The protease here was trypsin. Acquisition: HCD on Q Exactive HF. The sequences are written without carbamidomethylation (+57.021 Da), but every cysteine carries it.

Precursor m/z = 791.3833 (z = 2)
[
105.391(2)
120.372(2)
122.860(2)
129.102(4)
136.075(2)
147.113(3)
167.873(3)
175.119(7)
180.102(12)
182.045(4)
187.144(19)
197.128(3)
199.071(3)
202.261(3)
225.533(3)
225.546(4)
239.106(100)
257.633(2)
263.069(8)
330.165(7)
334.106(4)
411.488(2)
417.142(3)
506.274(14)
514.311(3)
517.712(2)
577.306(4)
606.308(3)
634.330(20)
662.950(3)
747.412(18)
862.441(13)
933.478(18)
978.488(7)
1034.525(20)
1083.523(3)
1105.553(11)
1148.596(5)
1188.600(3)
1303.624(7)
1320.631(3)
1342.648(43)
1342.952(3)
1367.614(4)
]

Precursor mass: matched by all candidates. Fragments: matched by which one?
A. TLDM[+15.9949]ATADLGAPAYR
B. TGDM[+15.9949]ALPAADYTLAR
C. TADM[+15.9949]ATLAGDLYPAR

Candidate A. The number of matched b and y ions is 11 for A, 1 for B and 3 for C.

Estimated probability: 99%
Assignments: 634.330: y6+, 1034.525: y10+, 187.144: a2+, 747.412: y7+, 933.478: y9+, 506.274: y4+, 862.441: y8+, 1105.553: y11+, 330.165: b3+, 175.119: y1+, 1303.624: y13-CH4SO+, 577.306: y5+, 334.106: int DM[+15.9949]A, 1367.614: y13+, 1188.600: y12-CH4SO+, 197.128: b2-H2O+, 136.075: Y immonium